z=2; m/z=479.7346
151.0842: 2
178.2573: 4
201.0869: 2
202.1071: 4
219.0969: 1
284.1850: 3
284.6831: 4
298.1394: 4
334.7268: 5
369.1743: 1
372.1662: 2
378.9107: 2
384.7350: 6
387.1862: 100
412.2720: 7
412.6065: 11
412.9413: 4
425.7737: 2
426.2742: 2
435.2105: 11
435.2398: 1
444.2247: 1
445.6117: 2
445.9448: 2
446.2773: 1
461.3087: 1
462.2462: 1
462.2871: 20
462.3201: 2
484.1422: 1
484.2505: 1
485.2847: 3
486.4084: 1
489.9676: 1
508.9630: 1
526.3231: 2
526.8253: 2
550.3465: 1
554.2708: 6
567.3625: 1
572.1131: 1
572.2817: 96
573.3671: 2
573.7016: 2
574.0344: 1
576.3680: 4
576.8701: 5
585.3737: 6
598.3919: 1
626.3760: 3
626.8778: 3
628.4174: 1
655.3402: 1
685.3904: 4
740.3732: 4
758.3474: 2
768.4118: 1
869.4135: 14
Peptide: SLWGQPAEA
Match confidence: high, 99%
Modified residues: none
Precursor error: -1.0 ppm
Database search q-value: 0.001
Protein's organism: Homo sapiens
Precursor neutral mass: 957.455 Da
Annotation: 387.19 [y4]; 572.28 [b5]; 869.41 [b8]; 554.27 [b5-H2O]; 740.37 [b7]; 298.14 [internal PAE]; 201.09 [y2-H2O]; 372.17 [internal WGQ]; 758.35 [y7]; 444.22 [b4]; 369.17 [y4-H2O]; 219.10 [y2]

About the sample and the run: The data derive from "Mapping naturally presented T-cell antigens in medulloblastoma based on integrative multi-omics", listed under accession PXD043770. Origin (species): Homo sapiens. Experimental condition: material: brain tumor tissue; clinical group: medulloblastoma; extract: HLA class I immunoprecipitation (W6/32). The peptides went into the measurement without being digested by a protease. Fragment spectra were generated by CID and measured on Orbitrap Fusion Lumos.